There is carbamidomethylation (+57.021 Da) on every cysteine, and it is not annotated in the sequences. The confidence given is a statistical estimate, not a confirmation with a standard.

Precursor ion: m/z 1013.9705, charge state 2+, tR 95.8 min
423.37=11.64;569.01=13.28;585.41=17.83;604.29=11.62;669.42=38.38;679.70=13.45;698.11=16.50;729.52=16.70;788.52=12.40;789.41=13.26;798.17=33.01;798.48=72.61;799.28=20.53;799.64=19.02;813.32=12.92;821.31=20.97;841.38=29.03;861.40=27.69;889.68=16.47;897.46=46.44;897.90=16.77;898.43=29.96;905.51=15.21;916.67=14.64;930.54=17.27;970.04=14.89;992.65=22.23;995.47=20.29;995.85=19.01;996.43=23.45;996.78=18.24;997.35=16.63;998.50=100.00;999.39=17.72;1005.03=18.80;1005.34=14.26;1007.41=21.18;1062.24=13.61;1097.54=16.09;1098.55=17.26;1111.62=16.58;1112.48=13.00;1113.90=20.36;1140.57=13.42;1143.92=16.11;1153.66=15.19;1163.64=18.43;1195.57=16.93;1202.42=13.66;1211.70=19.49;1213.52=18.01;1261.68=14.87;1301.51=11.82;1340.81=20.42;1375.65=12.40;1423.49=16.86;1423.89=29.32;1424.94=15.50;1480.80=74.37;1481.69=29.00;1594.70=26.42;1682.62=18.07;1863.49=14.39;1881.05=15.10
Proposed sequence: MTLSNGPNDVTVEMDYIK
Match confidence: almost certain
Could also be: none found
Error: -6.1 ppm
Matched intensity: 45%
Bond coverage: 11 of 17
Protein match: Uncharacterized protein (AB1Y20_011608, A0AB34IHX1)
Species: Prymnesium parvum
Measured neutral mass: 2025.926 Da
Order not fixed by the main ion series: M1-L3, P7-D9, M14-D15, Y16-I17
Assigned peaks:
423.37: y3
604.29: b6
669.42: y5
798.48: y6
841.38: y15++
897.46: y7
930.54: b9
998.50: y8
999.39: y8 isotope
1005.03: p-H2O++
1097.54: y9
1195.57: y10-NH3
1211.70: b12-H2O
1340.81: b13-H2O
1423.89: y12
1424.94: y12 isotope
1480.80: y13
1481.69: y13 isotope
1594.70: y14
1881.05: b17

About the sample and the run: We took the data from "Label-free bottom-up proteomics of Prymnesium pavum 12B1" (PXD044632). The sample is from Prymnesium parvum. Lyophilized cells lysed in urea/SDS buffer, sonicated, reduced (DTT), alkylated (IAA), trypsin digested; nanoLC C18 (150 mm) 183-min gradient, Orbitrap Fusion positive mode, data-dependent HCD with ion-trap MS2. Digestion protease: trypsin. Acquisition: CID on Orbitrap Fusion. The fragment scans are low resolution (about ±0.5 m/z).